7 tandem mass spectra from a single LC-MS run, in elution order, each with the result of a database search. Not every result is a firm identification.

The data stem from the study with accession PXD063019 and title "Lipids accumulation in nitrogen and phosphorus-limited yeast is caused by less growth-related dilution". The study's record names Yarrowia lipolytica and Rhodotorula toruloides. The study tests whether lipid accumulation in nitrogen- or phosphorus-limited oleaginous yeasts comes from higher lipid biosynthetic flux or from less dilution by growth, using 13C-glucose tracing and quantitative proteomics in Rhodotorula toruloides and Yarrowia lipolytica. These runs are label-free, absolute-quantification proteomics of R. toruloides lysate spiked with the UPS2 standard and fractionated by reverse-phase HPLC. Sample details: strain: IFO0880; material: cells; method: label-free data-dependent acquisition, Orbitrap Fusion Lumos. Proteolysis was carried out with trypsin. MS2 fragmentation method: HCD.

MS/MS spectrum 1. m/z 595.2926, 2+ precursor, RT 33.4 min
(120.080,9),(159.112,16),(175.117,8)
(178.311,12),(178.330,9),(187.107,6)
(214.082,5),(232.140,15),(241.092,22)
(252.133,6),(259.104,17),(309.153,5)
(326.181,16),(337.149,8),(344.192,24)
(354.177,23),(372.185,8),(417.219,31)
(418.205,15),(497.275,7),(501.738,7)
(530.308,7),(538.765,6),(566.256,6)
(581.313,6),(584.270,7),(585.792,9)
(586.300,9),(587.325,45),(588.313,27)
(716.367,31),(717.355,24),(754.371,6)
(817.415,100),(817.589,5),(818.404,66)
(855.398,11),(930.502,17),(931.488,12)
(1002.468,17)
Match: GGGSITEGIGQ(+0.98)GR
Chance of being right: 85%
Chemical formula: C47H80N16O20 | Explained intensity: 42%
Peak assignments: 818.404: y8, 588.313: y6, 717.355: y7, 344.192: a5, 354.177: b5-H2O, 241.092: b4-H2O, 259.104: b4, 232.140: y2, 418.205: y4, 931.488: y9, 586.300: p-H2O(2+), 175.117: y1, 372.185: b5, 584.270: b7-H2O, 754.371: b9-H2O

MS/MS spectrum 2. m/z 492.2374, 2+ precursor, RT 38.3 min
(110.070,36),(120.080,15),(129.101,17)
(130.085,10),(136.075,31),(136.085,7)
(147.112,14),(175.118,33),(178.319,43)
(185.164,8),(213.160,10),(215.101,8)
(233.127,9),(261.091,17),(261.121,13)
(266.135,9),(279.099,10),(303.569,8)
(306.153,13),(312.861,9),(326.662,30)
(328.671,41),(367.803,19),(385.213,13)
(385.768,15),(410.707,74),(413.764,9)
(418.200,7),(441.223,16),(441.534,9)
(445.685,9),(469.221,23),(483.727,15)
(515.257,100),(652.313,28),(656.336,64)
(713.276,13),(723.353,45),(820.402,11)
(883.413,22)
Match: YPAHPAGDR
Chance of being right: 99%
Chemical formula: C43H62N14O13 | Explained intensity: 55% | Termini: one end was not made by the enzyme
Peak assignments: 515.257: y5, 410.707: y8(2+), 723.353: y7, 110.070: H immonium, 175.118: y1, 136.075: Y immonium, 326.662: y6(2+), 652.313: y6, 469.221: b4, 441.223: a4, 483.727: p-NH3(2+), 306.153: int. PAH, 261.121: b2, 820.402: y8, 233.127: a2, 418.200: y4

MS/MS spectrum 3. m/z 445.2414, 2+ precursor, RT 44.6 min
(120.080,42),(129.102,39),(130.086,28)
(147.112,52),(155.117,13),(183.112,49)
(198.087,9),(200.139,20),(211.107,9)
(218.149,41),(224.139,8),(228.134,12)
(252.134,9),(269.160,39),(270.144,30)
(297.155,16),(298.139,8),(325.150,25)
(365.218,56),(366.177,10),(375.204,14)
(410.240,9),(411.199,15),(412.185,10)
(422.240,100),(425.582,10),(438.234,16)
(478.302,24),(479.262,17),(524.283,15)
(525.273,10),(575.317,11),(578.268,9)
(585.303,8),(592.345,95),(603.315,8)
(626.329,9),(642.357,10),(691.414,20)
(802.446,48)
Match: N(-17.03)TVNIFAK
Chance of being right: 70%
Peak assignments: 592.345: y5, 365.218: y3, 147.112: y1, 120.080: F immonium, 218.149: y2, 129.102: y1-H2O, 270.144: a3, 130.086: y1-NH3, 478.302: y4, 200.139: y2-H2O, 691.414: y6, 375.204: int. NIF, 228.134: int. NI, 575.317: y5-NH3, 412.185: b4, 298.139: b3

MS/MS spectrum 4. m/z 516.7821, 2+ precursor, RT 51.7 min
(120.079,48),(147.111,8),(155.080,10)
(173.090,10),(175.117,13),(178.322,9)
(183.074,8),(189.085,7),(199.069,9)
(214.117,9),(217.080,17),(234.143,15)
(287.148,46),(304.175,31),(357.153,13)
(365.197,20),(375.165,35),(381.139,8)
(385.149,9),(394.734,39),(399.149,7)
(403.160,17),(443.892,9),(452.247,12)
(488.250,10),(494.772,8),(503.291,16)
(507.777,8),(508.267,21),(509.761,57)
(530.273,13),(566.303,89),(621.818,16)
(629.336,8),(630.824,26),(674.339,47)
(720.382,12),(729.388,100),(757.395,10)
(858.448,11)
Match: FRPEVQTR
Chance of being right: 95%
Chemical formula: C45H73N15O13 | Explained intensity: 40% | Termini: one end was not made by the enzyme
Peak assignments: 729.388: y6, 120.079: F immonium, 287.148: b2-NH3, 304.175: b2, 508.267: p-NH3(2+), 365.197: y6(2+), 503.291: y4, 175.117: y1, 530.273: b4, 858.448: b7, 757.395: b6, 629.336: b5, 507.777: p-H2O(2+)

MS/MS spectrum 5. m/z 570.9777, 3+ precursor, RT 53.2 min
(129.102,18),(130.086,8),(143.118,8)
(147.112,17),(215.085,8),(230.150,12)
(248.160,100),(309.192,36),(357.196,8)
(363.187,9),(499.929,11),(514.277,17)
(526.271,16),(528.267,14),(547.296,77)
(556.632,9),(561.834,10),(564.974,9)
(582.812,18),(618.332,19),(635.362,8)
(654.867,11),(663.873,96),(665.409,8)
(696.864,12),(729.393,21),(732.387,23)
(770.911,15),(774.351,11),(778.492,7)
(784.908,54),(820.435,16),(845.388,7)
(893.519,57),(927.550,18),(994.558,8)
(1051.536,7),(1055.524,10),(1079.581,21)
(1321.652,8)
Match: AVT(-18.01)MGEGRPVAIALDTK
Chance of being right: 90%
Chemical formula: C74H127N21O23S | Explained intensity: 65%
Peak assignments: 248.160: y2, 663.873: y13(2+), 547.296: y16(3+), 732.387: b15(2+), 729.393: y14(2+), 618.332: b13(2+), 582.812: b12(2+), 927.550: y9, 129.102: y1-H2O, 147.112: y1, 514.277: y15(3+), 526.271: b11(2+), 770.911: y15(2+), 230.150: y2-H2O, 654.867: y13-H2O(2+), 561.834: y11-H2O(2+), 564.974: p-H2O(3+), 363.187: y3, 635.362: y12(2+), 130.086: y1-NH3, 143.118: a2, 215.085: int. T(-18.01)M, 1051.536: b11

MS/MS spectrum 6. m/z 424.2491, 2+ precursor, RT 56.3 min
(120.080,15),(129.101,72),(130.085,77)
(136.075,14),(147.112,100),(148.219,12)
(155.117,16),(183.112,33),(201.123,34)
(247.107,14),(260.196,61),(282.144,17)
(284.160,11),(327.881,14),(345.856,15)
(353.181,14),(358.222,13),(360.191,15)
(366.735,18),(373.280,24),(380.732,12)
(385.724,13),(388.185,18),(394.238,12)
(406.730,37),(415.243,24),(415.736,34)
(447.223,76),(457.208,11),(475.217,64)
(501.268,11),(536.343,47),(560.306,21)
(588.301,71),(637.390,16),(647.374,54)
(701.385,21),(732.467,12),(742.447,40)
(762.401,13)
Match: D(-18.01)ITYIIK
Chance of being right: 70%
Alternatives: DIT(-18.01)YIIK 10%
Peak assignments (top candidate): 147.112: y1, 130.085: y1-NH3, 447.223: a4, 129.101: y1-H2O, 588.301: b5, 475.217: b4, 260.196: y2, 536.343: y4, 415.736: p-NH3(2+), 183.112: a2, 415.243: p-H2O(2+), 373.280: y3, 701.385: b6, 560.306: a5, 366.735: y6-H2O(2+), 637.390: y5, 136.075: Y immonium, 732.467: y6-H2O, 457.208: b4-H2O, 284.160: a3

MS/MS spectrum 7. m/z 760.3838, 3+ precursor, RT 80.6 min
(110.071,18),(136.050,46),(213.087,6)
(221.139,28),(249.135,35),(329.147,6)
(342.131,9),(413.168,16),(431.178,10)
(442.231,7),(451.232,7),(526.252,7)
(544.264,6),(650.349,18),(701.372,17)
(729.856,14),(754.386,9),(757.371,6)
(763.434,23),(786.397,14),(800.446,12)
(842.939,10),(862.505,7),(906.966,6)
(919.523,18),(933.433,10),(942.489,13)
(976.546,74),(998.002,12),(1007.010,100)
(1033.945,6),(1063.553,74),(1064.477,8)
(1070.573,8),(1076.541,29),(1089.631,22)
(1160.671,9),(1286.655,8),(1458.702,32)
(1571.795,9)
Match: H(+15.99)IEAQLIGDSEGNVVHLFER
Chance of being right: 90%
Chemical formula: C99H155N29O33 | Explained intensity: 53%
Peak assignments: 1007.010: y18(2+), 1063.553: y19(2+), 249.135: b2-H2O, 1458.702: y13, 110.071: H immonium, 701.372: y5, 729.856: y13(2+), 786.397: y14(2+), 942.489: y17(2+), 998.002: y18-H2O(2+), 800.446: y6, 842.939: y15(2+), 1571.795: y14, 754.386: p-H2O(3+), 1286.655: y11, 1070.573: y9, 442.231: int. IEAQ, 451.232: y3, 906.966: y16(2+), 329.147: int. EAQ